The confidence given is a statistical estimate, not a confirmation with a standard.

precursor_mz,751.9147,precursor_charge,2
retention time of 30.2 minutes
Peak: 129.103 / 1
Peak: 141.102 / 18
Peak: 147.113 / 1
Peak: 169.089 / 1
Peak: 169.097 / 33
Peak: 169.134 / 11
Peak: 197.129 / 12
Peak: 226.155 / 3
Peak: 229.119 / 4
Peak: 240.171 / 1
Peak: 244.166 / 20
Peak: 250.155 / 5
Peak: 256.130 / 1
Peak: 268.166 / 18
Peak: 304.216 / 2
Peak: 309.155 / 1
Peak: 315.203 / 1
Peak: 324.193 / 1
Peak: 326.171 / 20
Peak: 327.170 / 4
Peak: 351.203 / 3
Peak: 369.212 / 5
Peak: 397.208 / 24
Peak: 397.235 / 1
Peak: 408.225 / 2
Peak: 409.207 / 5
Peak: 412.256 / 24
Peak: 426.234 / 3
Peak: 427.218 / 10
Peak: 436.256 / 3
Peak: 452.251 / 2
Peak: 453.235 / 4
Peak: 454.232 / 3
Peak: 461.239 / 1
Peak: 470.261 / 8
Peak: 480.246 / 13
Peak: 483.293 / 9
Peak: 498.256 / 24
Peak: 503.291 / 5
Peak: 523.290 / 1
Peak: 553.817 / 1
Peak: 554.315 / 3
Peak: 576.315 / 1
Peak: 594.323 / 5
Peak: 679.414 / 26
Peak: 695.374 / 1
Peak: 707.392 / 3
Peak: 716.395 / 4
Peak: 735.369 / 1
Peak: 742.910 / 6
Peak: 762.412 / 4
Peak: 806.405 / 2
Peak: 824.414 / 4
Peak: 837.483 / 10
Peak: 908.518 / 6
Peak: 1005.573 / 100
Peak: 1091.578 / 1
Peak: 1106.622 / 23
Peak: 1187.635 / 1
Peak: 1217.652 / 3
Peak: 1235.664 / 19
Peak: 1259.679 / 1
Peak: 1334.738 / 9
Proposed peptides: {"APVETPASAPVAPAPK": "99%"}
PTMs: none | Bonds covered: 13 of 15 | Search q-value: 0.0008 | Protein match: Sll1873 protein (sll1873, P74135) | Residues: 63-78 | Peptide ends: one end was not made by the enzyme
Annotation: y1-H2O (129.103), a2 (141.102), y1 (147.113), b2 (169.097), int. PV-CO (169.134), int. PV (197.129), y2-H2O (226.155), int. VE (229.119), a3 (240.171), y2 (244.166), b3-H2O (250.155), int. PAS (256.130), b3 (268.166), y3 (315.203), int. PVE (326.171), a4 (369.212), b4 (397.208), y4 (412.256), int. PVET (427.218), int. PVAPA (436.256), a5 (470.261), b5-H2O (480.246), y5 (483.293), b5 (498.256), y11++ (503.291), int. PASAPV (523.290), y12++ (553.817), y7 (679.414), y15-H2O++ (707.392), y15++ (716.395), b8-H2O (735.369), precursor-H2O++ (742.910), b9-H2O (806.405), b9 (824.414), y9 (837.483), y10 (908.518), y11 (1005.573), b12 (1091.578), y12 (1106.622), y13-H2O (1217.652), y13 (1235.664), y14 (1334.738)

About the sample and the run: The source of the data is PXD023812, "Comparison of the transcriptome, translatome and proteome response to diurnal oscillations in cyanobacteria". Organism of origin: Synechocystis sp. PCC 6803 substr. GT-I. The sample: strain: PCC 6803 substrain GT-I; material: cells; medium: BG-11; setting: turbidostat photobioreactor, artificial day-night light regime, 7% CO2. The protease here was trypsin. Which instrument and fragmentation? Q Exactive HF and HCD.